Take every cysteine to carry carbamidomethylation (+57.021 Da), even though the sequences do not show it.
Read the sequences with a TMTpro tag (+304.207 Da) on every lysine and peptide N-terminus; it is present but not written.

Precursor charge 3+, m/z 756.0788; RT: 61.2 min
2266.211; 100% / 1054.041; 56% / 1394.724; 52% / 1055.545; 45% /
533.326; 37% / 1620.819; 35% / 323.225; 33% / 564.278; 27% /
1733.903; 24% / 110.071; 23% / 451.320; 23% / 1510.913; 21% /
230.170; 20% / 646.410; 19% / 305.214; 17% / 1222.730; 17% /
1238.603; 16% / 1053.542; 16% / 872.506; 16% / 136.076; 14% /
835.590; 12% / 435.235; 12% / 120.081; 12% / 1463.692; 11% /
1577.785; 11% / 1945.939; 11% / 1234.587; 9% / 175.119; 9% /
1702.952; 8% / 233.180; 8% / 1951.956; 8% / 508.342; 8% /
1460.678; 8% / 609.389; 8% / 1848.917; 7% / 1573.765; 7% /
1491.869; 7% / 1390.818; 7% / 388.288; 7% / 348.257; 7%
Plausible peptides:
* LDLPEPGKEDEYPR, probability 0.99
Formula: C89[13C]14H162N20[15N]4O32; Mass error: +0.3 ppm; Intensity explained: 48%; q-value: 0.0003; Precursor neutral mass: 2265.215 Da
Labelled peaks:
* 136.076 = immonium Y
* 175.119 = y1
* 305.214 = intact tag
* 435.235 = y3
* 533.326 = b2
* 564.278 = y4
* 646.410 = b3
* 872.506 = b5
* 1394.724 = y9
* 1620.819 = y11
* 1702.952 = b10
* 1733.903 = y12
* 1848.917 = y13
* 2266.211 = parent

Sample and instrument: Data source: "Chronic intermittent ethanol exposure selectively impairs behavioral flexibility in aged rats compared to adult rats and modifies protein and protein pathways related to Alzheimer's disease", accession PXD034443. The specimen is from Rattus norvegicus. Protease: trypsin. Data were collected on Q Exactive HF.